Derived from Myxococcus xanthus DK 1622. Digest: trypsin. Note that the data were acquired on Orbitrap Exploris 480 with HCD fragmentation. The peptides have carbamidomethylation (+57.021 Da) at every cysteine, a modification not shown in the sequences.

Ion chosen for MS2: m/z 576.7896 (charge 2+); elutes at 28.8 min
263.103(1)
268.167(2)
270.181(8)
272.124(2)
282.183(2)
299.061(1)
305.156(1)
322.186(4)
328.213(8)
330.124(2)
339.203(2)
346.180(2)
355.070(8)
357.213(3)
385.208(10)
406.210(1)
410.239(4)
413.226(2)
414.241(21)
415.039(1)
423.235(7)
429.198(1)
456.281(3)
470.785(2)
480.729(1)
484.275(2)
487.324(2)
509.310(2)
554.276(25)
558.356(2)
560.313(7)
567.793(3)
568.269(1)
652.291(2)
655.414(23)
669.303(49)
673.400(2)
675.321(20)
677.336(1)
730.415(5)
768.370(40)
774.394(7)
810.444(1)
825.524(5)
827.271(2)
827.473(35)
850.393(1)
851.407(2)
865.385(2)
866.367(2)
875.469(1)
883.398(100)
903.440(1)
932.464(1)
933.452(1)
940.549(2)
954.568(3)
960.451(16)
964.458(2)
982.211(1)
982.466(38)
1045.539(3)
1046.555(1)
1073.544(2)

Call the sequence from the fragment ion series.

A precursor at m/z 576.7896 with charge 2+ means a neutral mass of 1151.565 Da.

y series | from C-terminus | start H2O + H+ (19.018):
y2 322.186: +303.168 = a gap, perhaps F + R
y3 423.235: +101.049 = T
y4 554.276: +131.041 = M
y5 669.303: +115.027 = D
y6 768.370: +99.067 = V
y7 883.398: +115.028 = D
y8 982.466: +99.068 = V
Going from the last y ion to the whole peptide (MH+): 170.11 = a gap, perhaps A + V, or G + L/I

b series (read from the N-terminus; start 1.007, a proton):
b ion 270.181: +269.174 = a gap, perhaps L/I + R
b ion 385.208: +115.027 = D
b ion 484.275: +99.067 = V

So far the sequence reads [gap 170.11]VDVDMT[gap 303.168], with masses in place of the unread parts.

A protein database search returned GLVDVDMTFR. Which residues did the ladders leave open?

170.11 = GL (calculated 170.106)
303.168 = FR (calculated 303.170)
The whole peptide comes to 1151.564 Da, against 1151.565 measured.

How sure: confident, 99%
Peak assignments:
y2: 322.186
y3: 423.235
y4: 554.276
y5: 669.303
y6: 768.370
y7: 883.398
y8: 982.466
b3: 270.181
b4: 385.208
b5: 484.275
y3-NH3: 406.210
y7-H2O: 865.385
y7-NH3: 866.367
y8-H2O: 964.458
b9-H2O: 960.451
a4: 357.213
a5: 456.281
internal VDVD: 429.198